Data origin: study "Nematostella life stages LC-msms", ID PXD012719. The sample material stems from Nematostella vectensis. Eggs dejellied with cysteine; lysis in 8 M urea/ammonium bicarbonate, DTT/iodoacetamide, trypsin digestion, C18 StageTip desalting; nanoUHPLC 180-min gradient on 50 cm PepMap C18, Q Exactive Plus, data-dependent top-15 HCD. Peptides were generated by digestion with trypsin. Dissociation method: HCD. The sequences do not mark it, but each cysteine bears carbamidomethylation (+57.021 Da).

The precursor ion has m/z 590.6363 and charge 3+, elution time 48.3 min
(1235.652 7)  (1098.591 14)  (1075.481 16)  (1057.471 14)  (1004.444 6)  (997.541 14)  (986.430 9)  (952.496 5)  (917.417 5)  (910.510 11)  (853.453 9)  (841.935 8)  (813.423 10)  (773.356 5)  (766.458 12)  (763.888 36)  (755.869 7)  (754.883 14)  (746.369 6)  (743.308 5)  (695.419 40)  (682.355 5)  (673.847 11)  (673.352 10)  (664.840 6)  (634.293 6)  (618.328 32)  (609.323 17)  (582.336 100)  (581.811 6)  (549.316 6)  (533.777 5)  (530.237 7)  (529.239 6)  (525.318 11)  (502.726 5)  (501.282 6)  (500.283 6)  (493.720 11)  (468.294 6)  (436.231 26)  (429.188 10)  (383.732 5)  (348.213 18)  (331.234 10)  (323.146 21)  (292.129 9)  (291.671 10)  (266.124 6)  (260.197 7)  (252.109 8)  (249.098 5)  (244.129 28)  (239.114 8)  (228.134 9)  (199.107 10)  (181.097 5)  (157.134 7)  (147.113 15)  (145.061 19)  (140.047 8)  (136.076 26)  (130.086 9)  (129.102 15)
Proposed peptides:
- SGVYQHTSGSALGGHAIK	0.99
Calculated monoisotopic mass: 1768.8856 Da
Precursor mass error: +0.8 ppm
Explained intensity: 83%
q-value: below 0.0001
Neutral mass: 1768.887 Da
Stretches of unproven order: none
Fragment matches: 129.102 y1-H2O, 130.086 y1-NH3, 136.076 immonium Y, 145.061 b2, 147.113 y1, 228.134 internal-LGG, 239.114 internal-HT, 244.129 b3, 252.109 internal-GGH, 260.197 y2, 266.124 internal-QH, 291.671 y6++, 292.129 internal-YQ, 323.146 internal-GGHA, 331.234 y3, 348.213 y7++, 383.732 y8++, 429.188 internal-YQH, 468.294 y4, 493.720 b10-H2O++, 502.726 b10++, 525.318 y5, 529.239 b11-H2O++, 530.237 internal-YQHT, 582.336 y6, 609.323 y13-H2O++, 618.328 y13++, 673.352 y14-H2O++, 673.847 y14-NH3++, 682.355 y14++, 695.419 y7, 754.883 y15-H2O++, 763.888 y15++, 766.458 y8, 773.356 b7, 813.423 y16++, 841.935 y17++, 910.510 y10, 917.417 b9, 986.430 b10-H2O, 997.541 y11, 1004.444 b10, 1057.471 b11-H2O, 1075.481 b11, 1098.591 y12, 1235.652 y13